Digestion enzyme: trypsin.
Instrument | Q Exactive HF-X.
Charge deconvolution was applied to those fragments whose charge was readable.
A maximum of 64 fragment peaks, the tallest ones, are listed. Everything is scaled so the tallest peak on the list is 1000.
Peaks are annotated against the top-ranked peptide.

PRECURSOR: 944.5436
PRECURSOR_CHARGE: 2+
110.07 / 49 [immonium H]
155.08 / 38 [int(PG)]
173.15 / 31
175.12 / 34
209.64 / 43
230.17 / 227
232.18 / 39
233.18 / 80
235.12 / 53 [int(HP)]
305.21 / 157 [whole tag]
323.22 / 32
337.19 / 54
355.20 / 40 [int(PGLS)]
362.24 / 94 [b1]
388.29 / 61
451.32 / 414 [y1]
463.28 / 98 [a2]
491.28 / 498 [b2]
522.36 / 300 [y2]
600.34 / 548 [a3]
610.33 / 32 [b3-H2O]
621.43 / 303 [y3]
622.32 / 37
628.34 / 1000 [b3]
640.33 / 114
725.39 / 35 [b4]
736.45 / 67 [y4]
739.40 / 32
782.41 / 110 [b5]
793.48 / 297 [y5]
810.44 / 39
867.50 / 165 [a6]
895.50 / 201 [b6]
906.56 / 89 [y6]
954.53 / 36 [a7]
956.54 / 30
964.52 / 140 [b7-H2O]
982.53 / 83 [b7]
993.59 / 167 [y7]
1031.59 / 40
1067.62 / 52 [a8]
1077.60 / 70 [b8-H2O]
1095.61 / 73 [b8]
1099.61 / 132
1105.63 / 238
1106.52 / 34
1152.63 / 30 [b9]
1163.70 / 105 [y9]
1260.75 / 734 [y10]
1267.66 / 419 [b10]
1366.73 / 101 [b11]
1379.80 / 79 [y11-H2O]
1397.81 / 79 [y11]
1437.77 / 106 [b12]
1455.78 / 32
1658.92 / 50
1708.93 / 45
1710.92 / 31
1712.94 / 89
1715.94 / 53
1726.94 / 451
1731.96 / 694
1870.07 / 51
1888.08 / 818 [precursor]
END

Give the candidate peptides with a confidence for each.
(+304.21)-GEHPGLSIGDVAK(+304.21) (confidence 0.99)

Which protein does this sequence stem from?
High mobility group protein B1 (HMGB1, P09429), residues 115 to 127 (shared; other genes: 1).